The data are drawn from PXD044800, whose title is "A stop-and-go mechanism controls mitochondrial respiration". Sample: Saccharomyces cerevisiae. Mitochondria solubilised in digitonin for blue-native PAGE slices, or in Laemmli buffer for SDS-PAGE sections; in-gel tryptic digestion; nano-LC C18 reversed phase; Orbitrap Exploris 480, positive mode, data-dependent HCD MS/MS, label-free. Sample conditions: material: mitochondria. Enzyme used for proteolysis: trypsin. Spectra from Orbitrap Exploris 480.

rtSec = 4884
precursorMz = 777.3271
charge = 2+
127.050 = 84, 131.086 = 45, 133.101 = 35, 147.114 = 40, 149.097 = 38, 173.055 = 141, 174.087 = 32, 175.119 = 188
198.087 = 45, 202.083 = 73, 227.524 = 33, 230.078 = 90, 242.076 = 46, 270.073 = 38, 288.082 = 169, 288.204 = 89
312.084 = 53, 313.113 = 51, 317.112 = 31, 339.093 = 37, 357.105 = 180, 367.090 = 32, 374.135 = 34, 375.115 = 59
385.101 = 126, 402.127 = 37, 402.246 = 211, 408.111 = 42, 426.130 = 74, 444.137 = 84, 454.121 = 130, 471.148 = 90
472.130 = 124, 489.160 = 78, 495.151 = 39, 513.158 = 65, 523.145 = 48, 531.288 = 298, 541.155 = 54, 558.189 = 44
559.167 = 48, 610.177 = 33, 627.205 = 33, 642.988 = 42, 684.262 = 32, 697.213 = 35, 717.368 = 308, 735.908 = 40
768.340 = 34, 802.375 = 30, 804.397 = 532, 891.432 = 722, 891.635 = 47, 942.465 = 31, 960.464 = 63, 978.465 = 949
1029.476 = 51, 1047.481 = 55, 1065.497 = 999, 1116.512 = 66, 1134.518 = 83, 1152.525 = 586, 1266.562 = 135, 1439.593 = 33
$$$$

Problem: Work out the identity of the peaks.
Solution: 175.12 (y1 +R), 288.20 (y2 +I), 402.25 (y3 +N), 531.29 (y4 +E), 717.37 (y5 +W), 804.40 (y6 +S), 891.43 (y7 +S), 978.47 (y8 +S), 1065.50 (y9 +S), 1152.53 (y10 +S), 1266.56 (y11 +N), 173.06 (b2 +N(+0.98)G), 288.08 (b3 +D), 402.13 (b4 +N), 489.16 (b5 +S), 960.46 (y8-H2O), 1047.48 (y9-H2O), 1134.52 (y10-H2O), 270.07 (b3-H2O), 385.10 (b4-NH3), 471.15 (b5-H2O), 472.13 (b5-NH3), 559.17 (b6-NH3), 174.09 (internal-NS-CO), 202.08 (internal-NS), 230.08 (internal-DN), 317.11 (internal-DNS)

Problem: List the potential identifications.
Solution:
1. N(+0.98)GDNSSSSSWENIR, 90%

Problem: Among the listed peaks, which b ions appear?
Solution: b2, b3, b4 and b5.

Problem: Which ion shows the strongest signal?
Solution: You are looking at y9 at m/z 1065.497, which corresponds to the last 9 residues (SSSSWENIR), charge 1+.

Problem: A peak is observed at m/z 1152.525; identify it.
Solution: The annotation at m/z 1152.525 is y10, which stands for the last 10 residues (SSSSSWENIR), charge 1+.

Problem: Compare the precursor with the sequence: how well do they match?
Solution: Theoretical m/z 777.3268; mass error +0.4 ppm.